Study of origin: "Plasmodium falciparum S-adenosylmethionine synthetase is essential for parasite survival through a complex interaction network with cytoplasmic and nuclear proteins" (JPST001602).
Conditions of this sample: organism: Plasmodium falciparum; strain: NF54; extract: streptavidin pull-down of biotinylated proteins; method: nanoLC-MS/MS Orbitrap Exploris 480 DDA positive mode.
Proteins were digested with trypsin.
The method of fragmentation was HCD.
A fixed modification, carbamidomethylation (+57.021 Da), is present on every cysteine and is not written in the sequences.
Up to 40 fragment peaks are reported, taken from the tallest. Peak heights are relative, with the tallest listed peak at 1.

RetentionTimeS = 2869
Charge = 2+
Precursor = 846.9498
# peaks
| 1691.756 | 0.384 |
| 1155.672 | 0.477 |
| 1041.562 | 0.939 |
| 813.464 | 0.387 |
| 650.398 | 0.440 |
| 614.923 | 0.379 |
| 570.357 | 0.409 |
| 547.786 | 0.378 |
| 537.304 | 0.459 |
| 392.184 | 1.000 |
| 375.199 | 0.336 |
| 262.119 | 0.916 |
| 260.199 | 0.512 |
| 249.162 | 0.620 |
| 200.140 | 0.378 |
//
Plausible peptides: {"LYDFIIDYLNYIK": 0.99}
Modified residues: none; Error: +2.4 ppm; Backbone bonds with an ion: 6 of 12; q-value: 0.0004; Measured neutral mass: 1691.885 Da
Fragment matches: 249.162 is a2, 260.199 is y2, 392.184 is b3, 537.304 is y4, 650.398 is y5, 813.464 is y6, 1041.562 is y8